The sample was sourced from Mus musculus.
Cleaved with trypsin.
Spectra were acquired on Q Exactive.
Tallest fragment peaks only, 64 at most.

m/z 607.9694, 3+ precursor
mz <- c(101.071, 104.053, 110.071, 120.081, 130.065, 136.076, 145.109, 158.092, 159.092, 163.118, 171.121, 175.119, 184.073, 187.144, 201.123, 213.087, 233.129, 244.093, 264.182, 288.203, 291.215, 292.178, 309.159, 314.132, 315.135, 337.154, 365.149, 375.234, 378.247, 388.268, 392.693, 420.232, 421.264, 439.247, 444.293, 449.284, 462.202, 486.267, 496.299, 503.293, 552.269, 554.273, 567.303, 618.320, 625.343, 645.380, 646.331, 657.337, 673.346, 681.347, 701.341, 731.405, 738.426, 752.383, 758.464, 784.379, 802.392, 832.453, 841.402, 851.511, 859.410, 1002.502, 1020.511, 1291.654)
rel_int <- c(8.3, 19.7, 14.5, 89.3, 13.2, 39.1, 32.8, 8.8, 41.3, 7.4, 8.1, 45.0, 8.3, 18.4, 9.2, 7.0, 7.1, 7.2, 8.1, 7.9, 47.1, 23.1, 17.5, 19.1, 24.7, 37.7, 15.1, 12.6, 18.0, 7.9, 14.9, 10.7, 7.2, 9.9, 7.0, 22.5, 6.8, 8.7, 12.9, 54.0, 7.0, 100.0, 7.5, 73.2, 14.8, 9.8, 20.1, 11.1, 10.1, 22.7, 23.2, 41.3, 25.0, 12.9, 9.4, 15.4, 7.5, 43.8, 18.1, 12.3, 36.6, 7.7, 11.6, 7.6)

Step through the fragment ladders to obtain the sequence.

The precursor ion (m/z 607.9694, charge 3+) has a neutral mass of 1820.886 Da.

y series (read from the C-terminus; start 19.018, water plus a proton):
y1 175.119: +156.101 = R
y2 288.203: +113.084 = L/I
y3 375.234: +87.031 = S
y4 503.293: +128.059 = Q
y5 618.320: +115.027 = D
y6 731.405: +113.085 = L/I
y7 832.453: +101.048 = T
y9 1020.511: +188.058 = a gap that fits G + M (order open)
Going from the last y ion to the whole peptide (MH+): 801.38 = residues left unassigned

b series, read from the N-terminus, beginning at a proton (1.007):
b1 292.178: +291.171 = F with the terminal +144.10
b2 439.247: +147.069 = F
b3 554.273: +115.026 = D
b4 701.341: +147.068 = F
b5 802.392: +101.051 = T
b6 859.410: +57.018 = G

Given the precursor mass, the b ion at 859.410 and the y ion at 832.453 break bonds that are 131.04 apart: M

The matching sequence is [iTRAQ4plex]-FFDFTGMTLDQSLR, which has a calculated mass of 1820.889 Da. The mass differences alone cannot distinguish L from I.

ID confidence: secure
Fragment annotation: 101.071 [Q immonium], 104.053 [M immonium], 120.081 [F immonium], 145.109 [whole tag], 158.092 [y1-NH3], 175.119 [y1], 201.123 [internal SL], 244.093 [internal DQ], 264.182 [a1], 288.203 [y2], 292.178 [b1], 375.234 [y3], 439.247 [b2], 486.267 [y4-NH3], 503.293 [y4], 554.273 [b3], 618.320 [y5], 673.346 [a4], 701.341 [b4], 731.405 [y6], 784.379 [b5-H2O], 802.392 [b5], 832.453 [y7], 841.402 [b6-H2O], 859.410 [b6], 1002.502 [y9-H2O], 1020.511 [y9]